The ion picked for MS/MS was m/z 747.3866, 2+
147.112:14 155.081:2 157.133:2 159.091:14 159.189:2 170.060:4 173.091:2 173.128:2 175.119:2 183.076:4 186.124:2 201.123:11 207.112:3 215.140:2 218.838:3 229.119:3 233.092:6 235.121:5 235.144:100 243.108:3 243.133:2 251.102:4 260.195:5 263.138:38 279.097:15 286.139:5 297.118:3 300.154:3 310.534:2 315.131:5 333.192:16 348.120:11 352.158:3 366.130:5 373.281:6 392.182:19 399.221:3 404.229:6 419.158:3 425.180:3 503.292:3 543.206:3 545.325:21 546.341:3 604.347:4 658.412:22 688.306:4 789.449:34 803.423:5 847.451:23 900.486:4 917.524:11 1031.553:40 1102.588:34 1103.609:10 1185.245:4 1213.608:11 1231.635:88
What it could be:
1) YVEANQMLGDLIK | high
Chemical formula: C66H108N16O21S; Share of listed intensity explained: 72%; Bonds covered: 10 of 12; Organism: Homo sapiens; Measured neutral mass: 1492.759 Da; Termini: one end was not made by the enzyme
Fragment matches: 147.11 -> y(1); 260.20 -> y(2); 373.28 -> y(3); 545.33 -> y(5); 658.41 -> y(6); 789.45 -> y(7); 917.52 -> y(8); 1031.55 -> y(9); 1102.59 -> y(10); 1231.64 -> y(11); 263.14 -> b(2); 392.18 -> b(3); 900.49 -> y(8)-17; 1213.61 -> y(11)-18; 235.14 -> a(2); 201.12 -> int. VE-28; 229.12 -> int. VE; 243.11 -> int. NQ; 286.14 -> int. LGD; 297.12 -> int. EAN-18; 300.15 -> int. VEA; 315.13 -> int. EAN; 399.22 -> int. LGDL

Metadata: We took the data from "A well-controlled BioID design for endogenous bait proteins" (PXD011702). Derived from Homo sapiens. Conditions of this sample: strain: HCT116; material: cells; treatment: doxorubicin and biotin; dose: doxorubicin 1 µM; biotin 50 µM; time: 24 h; medium: McCoy's 5A with dialyzed FBS; extract: streptavidin enrichment of biotinylated proteins. The peptides come from proteins digested with trypsin. Acquisition was done on Q Exactive. Where isotope peaks gave a fragment's charge, it was converted to its singly charged m/z.